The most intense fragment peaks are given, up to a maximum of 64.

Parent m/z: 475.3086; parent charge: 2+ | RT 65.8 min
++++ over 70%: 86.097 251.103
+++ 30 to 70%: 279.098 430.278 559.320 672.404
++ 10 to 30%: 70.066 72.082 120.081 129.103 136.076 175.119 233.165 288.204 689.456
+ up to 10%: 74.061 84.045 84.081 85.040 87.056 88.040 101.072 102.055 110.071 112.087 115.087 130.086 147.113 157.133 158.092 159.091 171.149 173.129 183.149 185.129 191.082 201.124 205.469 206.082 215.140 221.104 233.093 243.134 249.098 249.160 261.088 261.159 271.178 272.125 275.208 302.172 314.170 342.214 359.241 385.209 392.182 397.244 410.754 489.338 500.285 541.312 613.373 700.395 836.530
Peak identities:
  147.113 y1
  275.208 y2
  489.338 y4
  689.456 y6
  836.530 y7
  261.159 b2
  129.103 y1-H2O
  130.086 y1-NH3
  233.165 a2
  302.172 internal-SLT
  74.061 imm(T)
  84.081 imm(K-NH3)
  86.097 imm(L/I)
  120.081 imm(F)
Suggested sequence: LFSLTLKK (very high)
Mods: none | Elemental formula: C46H80N10O11 | Theoretical neutral mass: 948.6008 Da | Precursor mass error: +1.9 ppm | Residues whose order the peaks leave open: S3-L4, T5-L6

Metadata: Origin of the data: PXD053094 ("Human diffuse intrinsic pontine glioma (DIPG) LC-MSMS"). Organism: Homo sapiens. Sample conditions: material: anti-Flag immunoprecipitate from whole-cell lysate; extract: Flag affinity pull-down, SDS-PAGE gel bands. The digestion used trypsin. Mass spectrometer Q Exactive HF, fragmentation HCD.